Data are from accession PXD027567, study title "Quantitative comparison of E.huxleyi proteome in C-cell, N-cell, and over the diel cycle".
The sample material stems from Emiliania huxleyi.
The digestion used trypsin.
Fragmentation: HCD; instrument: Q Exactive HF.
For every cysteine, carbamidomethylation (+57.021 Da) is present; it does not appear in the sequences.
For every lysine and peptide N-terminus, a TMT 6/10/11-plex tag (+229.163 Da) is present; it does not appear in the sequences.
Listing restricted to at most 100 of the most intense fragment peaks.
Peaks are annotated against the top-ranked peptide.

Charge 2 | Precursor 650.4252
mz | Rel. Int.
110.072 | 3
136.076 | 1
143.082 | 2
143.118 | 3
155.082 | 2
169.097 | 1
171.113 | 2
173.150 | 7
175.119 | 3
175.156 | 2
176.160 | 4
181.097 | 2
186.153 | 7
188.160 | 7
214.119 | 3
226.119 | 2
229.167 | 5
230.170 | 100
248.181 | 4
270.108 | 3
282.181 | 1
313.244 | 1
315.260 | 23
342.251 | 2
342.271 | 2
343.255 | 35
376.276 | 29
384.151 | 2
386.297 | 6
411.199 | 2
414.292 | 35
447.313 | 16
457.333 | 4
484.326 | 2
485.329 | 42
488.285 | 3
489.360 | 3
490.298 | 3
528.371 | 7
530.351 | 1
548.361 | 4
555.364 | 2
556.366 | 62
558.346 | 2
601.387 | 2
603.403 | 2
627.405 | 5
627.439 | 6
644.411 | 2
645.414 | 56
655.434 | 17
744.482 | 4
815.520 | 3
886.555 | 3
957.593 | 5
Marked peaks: 376.28 y1 +K, 447.31 y2 +A, 548.36 y3 +T, 645.41 y4 +P, 744.48 y5 +V, 815.52 y6 +A, 886.56 y7 +A, 957.59 y8 +A, 343.26 b1 +L, 414.29 b2 +A, 485.33 b3 +A, 556.37 b4 +A, 655.43 b5 +V, 530.35 y3-H2O, 627.41 y4-H2O, 315.26 a1, 386.30 a2, 457.33 a3, 528.37 a4, 627.44 a5, 143.08 internal AA, 143.12 internal AV-CO, 171.11 internal AV, 214.12 internal AAA, 230.17 cleaved tag
Assignment: LAAAVPTAK
ID confidence: confident
Alternatives: n/a
Modified residues: only the fixed ones
Chemical formula: C54[13C]8H108N12[15N]2O15
Calculated monoisotopic mass: 1298.8328 Da
Error: +2.4 ppm
Intensity explained: 85%
Bonds covered: 8 of 8
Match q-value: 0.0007